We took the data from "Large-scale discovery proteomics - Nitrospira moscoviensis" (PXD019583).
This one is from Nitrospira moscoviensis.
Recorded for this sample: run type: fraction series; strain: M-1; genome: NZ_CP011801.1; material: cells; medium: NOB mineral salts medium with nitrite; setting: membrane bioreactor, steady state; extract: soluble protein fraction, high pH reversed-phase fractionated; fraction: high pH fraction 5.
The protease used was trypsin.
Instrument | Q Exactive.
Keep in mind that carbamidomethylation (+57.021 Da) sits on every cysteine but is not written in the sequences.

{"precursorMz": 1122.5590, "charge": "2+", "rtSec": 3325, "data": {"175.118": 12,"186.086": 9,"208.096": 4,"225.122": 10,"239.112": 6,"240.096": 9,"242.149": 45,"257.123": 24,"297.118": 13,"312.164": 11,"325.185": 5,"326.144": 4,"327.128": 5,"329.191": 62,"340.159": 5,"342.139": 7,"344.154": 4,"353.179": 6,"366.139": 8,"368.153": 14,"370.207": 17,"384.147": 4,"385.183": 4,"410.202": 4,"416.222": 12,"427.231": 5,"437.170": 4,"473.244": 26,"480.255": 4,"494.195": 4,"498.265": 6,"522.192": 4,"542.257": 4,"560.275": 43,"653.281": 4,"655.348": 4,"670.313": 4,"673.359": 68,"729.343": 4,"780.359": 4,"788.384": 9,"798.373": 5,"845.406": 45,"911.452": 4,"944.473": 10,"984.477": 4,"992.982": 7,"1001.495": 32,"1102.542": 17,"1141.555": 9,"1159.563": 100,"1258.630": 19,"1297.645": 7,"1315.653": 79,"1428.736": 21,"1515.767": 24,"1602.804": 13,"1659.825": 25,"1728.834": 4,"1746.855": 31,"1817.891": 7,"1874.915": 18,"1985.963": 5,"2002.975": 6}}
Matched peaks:
ion	m/z
y1 +R	175.118
y3 +PG	329.191
y4 +S	416.222
y5 +G	473.244
y6 +S	560.275
y7 +I	673.359
y8 +D	788.384
y9 +G	845.406
y10 +V	944.473
y11 +G	1001.495
y12 +T	1102.542
y13 +G	1159.563
y14 +V	1258.630
y15 +G	1315.653
y16 +L	1428.736
y17 +S	1515.767
y18 +S	1602.804
y19 +G	1659.825
y20 +S	1746.855
y21 +A	1817.891
y22 +G	1874.915
y23 +Q	2002.975
b2 +LQ	242.149
b3 +Q	370.207
b4 +G	427.231
b5 +A	498.265
b8 +SGS	729.343
y3-NH3	312.164
y7-H2O	655.348
y11-NH3	984.477
y13-H2O	1141.555
y15-H2O	1297.645
y20-H2O	1728.834
y23-H2O^2	992.982
b2-NH3	225.122
b3-NH3	353.179
b4-NH3	410.202
b5-H2O	480.255
b9-H2O	798.373
b10-H2O	911.452
internal-QG	186.086
internal-QQ	257.123
internal-QGAS	344.154
internal-QQGA	385.183
Possible sequences:
#1 LQQGASGSSLGVGTGVGDISGSPGR (confidence 0.99)
Modified residues: none | Molecular formula: C91H154N30O36 | Intensity explained: 88% | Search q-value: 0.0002 | Organism: Nitrospira moscoviensis | Neutral mass: 2243.103 Da